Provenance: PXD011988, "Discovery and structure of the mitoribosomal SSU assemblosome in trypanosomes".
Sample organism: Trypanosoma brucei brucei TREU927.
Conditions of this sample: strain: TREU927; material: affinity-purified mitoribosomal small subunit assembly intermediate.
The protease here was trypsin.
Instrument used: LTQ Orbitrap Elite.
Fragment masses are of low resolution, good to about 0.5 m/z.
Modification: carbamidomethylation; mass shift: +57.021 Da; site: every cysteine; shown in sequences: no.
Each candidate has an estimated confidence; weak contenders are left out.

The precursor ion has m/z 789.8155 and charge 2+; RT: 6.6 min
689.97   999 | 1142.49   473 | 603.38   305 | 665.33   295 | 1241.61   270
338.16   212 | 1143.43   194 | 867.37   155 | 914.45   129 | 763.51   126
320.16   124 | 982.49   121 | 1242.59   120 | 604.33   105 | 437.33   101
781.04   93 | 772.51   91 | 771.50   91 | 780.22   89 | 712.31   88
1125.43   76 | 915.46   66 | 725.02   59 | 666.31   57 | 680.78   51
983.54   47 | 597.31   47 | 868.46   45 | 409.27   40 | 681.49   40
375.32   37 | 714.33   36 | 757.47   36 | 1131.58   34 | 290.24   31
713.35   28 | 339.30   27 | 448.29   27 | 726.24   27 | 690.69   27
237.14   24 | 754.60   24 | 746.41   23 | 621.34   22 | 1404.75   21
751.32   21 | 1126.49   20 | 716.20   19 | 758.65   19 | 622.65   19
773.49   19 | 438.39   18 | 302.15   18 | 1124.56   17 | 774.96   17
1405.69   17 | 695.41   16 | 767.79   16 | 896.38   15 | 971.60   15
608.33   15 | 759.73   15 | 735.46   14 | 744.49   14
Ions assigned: y2 +DR (290.24), y4 +GT (448.29), y5 +C (608.33), y6 +G (665.33), y7 +N(deam) (780.22), y8 +S (867.37), y9 +D (982.49), y10 +C (1142.49), y11 +V (1241.61), y11(2+) (621.34), y12(2+) +H (689.97), y13(2+) +L (746.41), b3 +SLH (338.16), b4 +V (437.33), b5 +C (597.31), b6 +D (712.31), b8 +SN(deam) (914.45), b10 +GC (1131.58), b13 +GTD (1404.75), y10-NH3 (1125.43), y12-H2O(2+) (680.78), b3-H2O (320.16), b8-H2O (896.38), a4 (409.27), a7 (771.50), parent-H2O(2+) (781.04), b4 iso1 (438.39), y6 iso1 (666.31), b6 iso1 (713.35), y8 iso1 (868.46), b8 iso1 (915.46), y9 iso1 (983.54), y10-NH3 iso1 (1126.49), y10 iso1 (1143.43), y11 iso1 (1242.59), b13 iso1 (1405.69)
Peptide matches: {"SLHVCDSN(deam)GCGTDR": 0.99}
PTMs: deamidation on N8; Elemental formula: C59H95N21O26S2; Monoisotopic mass: 1577.6199 Da; Precursor error: -2.2 ppm; Bond coverage: 12 of 13; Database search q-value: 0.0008; Residues the ladder does not order: G11-T12